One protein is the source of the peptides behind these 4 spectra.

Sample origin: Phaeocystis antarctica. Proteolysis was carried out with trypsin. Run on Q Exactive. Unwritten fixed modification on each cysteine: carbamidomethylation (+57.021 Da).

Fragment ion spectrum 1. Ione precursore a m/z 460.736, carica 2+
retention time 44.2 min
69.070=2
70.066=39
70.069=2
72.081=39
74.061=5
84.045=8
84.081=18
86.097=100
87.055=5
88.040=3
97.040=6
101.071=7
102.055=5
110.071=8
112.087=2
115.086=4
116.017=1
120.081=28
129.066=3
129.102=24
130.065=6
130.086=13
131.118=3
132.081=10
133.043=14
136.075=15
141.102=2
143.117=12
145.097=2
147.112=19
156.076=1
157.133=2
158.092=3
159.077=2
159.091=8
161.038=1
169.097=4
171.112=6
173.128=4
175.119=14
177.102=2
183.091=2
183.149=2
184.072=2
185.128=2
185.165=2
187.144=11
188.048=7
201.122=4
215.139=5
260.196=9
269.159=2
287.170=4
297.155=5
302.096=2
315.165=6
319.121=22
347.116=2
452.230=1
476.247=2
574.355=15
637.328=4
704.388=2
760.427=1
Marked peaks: {"y1 +K": 147.112, "y2 +I": 260.196, "y6": 574.355, "y7 +W": 760.427, "b2 +CW": 347.116, "y1-H2O": 129.102, "y1-NH3": 130.086, "a1": 133.043, "a2": 319.121, "int GGSI": 315.165, "imm. K-NH3": 84.081, "imm. L/I": 86.097, "imm. W": 159.091}
Proposed sequence: CWGGSIIK - probable, 95%

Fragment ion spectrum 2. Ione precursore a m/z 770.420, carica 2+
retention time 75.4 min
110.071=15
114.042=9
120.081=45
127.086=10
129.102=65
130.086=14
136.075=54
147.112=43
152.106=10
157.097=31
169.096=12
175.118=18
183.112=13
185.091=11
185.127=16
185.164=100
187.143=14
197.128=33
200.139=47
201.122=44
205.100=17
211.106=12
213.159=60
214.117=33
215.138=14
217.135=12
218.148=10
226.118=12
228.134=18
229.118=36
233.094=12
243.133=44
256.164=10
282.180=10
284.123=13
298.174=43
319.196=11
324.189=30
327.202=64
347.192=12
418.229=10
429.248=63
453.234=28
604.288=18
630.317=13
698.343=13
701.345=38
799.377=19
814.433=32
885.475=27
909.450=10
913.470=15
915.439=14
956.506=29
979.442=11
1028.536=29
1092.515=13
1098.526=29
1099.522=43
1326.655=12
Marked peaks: {"y1 +K": 147.112, "y4 +PAN": 429.248, "y6 +SN": 630.317, "y7 +A": 701.345, "y8 +L": 814.433, "y9 +A": 885.475, "y10 +A": 956.506, "b2 +EV": 229.118, "y1-H2O": 129.102, "y1-NH3": 130.086, "b2-H2O": 211.106, "b3-H2O": 324.189, "b4-H2O": 453.234, "a2": 201.122, "int LAA": 256.164, "int AALA": 327.202}
Proposed sequence: EVLELAALASNPANK - confident, 98%

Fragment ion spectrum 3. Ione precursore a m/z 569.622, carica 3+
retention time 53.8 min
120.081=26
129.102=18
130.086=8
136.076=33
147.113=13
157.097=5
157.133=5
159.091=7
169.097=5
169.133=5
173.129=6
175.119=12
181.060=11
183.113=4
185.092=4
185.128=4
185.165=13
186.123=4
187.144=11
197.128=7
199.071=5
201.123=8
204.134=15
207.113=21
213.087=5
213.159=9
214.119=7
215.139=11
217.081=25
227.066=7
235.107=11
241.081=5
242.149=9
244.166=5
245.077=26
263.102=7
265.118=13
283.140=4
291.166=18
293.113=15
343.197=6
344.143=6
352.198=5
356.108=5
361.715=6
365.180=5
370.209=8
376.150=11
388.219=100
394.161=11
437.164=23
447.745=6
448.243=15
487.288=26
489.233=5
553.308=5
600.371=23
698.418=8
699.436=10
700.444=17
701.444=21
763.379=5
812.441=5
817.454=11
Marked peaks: {"y1 +K": 147.113, "y2 +G": 204.134, "y3 +S": 291.166, "y4 +P": 388.219, "y5 +V": 487.288, "y6 +I": 600.371, "y7 +V": 699.436, "b2 +YE": 293.113, "b3 +T": 394.161, "y1-H2O": 129.102, "y1-NH3": 130.086, "y2-H2O": 186.123, "y4-H2O": 370.209, "b3-H2O": 376.150, "b4-H2O": 489.233, "a2": 265.118, "int PS-CO": 157.097, "int VP-CO": 169.133, "int PS": 185.092, "int VI-CO": 185.165, "int TL-CO": 187.144, "int VP": 197.128, "int VI": 213.159, "int TL": 215.139, "int ED-CO": 217.081, "int ED-H2O": 227.066, "int LQ": 242.149, "int ED": 245.077, "int TLQ": 343.197, "int DEV": 344.143, "imm. Y": 136.076}
Proposed sequence: YETLQEDEVIVPSGK - confident, 99%

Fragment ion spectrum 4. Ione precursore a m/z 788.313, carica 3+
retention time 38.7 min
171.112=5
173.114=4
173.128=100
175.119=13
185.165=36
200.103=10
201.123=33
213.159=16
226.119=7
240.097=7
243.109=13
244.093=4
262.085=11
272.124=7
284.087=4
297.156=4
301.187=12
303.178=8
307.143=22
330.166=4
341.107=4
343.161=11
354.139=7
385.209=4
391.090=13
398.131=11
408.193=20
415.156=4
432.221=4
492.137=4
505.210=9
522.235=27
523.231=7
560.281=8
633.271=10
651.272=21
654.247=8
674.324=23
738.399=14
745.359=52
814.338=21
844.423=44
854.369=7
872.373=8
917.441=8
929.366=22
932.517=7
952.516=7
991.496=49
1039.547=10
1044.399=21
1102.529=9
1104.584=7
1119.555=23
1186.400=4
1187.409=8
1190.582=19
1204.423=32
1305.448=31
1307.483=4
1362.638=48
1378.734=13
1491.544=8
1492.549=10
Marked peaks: {"y2 +CK": 307.143, "y3 +T": 408.193, "y4 +N": 522.235, "y5 +E": 651.272, "y6 +Y": 814.338, "y7 +D": 929.366, "y8 +D": 1044.399, "y9 +C": 1204.423, "y11 +WT": 1491.544, "b2 +TV": 201.123, "b3 +E": 330.166, "b9": 872.373, "y4-NH3": 505.210, "y5-H2O": 633.271, "y9-H2O": 1186.400, "y9-NH3": 1187.409, "b9-H2O": 854.369, "a2": 173.128, "int GGQ": 243.109, "int EN": 244.093, "int TC": 262.085, "int CDD": 391.090, "int TCDD": 492.137, "y11 13C": 1492.549}
Proposed sequence: TVEGDGGQQWTCDDYENTCK - confident, 99%

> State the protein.
Plasma membrane ATPase (PANT1444_LOCUS19068, A0A7S0I0Q1).

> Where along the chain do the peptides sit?
YETLQEDEVIVPSGK (11-25), CWGGSIIK (192-199), EVLELAALASNPANK (354-368), TVEGDGGQQWTCDDYENTCK (442-461).

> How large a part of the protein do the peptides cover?
6% of the sequence (58 out of 894 residues).